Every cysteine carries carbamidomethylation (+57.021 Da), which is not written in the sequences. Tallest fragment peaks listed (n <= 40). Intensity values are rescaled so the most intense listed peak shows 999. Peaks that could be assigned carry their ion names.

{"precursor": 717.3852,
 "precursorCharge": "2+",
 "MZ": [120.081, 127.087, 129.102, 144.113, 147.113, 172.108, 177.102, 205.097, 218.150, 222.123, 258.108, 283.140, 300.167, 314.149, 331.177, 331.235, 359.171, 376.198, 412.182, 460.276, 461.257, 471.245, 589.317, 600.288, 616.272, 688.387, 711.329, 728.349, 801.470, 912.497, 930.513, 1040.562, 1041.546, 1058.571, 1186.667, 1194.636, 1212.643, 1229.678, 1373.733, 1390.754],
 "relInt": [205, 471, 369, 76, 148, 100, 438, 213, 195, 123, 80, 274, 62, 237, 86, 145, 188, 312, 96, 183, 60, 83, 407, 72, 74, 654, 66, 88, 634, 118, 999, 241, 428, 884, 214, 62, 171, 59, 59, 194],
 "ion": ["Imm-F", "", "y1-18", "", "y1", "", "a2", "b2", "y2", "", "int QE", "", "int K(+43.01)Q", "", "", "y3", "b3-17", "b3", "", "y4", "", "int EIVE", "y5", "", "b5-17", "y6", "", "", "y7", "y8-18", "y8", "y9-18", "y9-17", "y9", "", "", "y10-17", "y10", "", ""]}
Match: GFK(+43.01)QEIVEELAK
Reliability: probable
PTMs: carbamylation on K3
Matched intensity: 76%
Bonds covered: 10 of 11
From protein: Ornithine carbamoyltransferase, catabolic (arcB, P08308)
Organism: Pseudomonas aeruginosa
Neutral mass: 1432.756 Da
Order taken from the database: G1-F2

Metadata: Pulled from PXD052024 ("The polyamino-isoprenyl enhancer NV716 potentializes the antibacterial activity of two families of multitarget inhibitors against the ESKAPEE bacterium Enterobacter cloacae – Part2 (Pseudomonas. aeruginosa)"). Organism(s): Pseudomonas aeruginosa BWHPSA046. Conditions of this sample: strain: PAO1; material: total cell lysate; extract: streptavidin enrichment of desthiobiotin-clicked proteins. The digestion used trypsin. Acquisition was done on Q Exactive Plus. Processing: isotope clusters collapsed and converted to charge 1; other peaks left as measured.